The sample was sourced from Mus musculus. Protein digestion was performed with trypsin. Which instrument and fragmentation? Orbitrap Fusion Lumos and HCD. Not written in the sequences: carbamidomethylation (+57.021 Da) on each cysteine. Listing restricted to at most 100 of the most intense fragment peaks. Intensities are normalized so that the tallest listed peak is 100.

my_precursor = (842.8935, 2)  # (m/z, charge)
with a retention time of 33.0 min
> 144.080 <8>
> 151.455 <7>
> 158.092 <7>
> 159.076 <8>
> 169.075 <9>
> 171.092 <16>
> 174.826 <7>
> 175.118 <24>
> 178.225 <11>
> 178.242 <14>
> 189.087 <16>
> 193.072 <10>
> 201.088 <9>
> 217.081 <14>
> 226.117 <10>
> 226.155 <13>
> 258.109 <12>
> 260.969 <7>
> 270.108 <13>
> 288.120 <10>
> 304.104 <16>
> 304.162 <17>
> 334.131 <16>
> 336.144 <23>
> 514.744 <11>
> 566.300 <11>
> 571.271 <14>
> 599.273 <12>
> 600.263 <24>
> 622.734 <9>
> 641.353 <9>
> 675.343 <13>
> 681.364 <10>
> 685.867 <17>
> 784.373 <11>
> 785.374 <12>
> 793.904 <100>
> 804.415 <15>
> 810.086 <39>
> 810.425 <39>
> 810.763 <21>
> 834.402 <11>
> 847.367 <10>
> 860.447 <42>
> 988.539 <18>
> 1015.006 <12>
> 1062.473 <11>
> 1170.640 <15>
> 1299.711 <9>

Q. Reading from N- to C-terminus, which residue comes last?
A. Arginine (R)

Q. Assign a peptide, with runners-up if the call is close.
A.
#1 SEAES[Phospho]LKGKLEEER	0.99

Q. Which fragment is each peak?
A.
ion	m/z
precursor-H3PO4++	793.904
y7	860.447
y1	175.118
y8	988.539
y2	304.162
y12-H3PO4++	685.867
a2	189.087
y10-H3PO4	1170.640
b2	217.081
b3-H2O	270.108
y5	675.343
b6-H3PO4	599.273
b8-H3PO4	784.373
b3	288.120
y11-H3PO4	1299.711
internal EA	201.088
y1-NH3	158.092

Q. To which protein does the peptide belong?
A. Guanine nucleotide-binding protein subunit beta-5 (Gnb5, P62881), residues 59 to 72.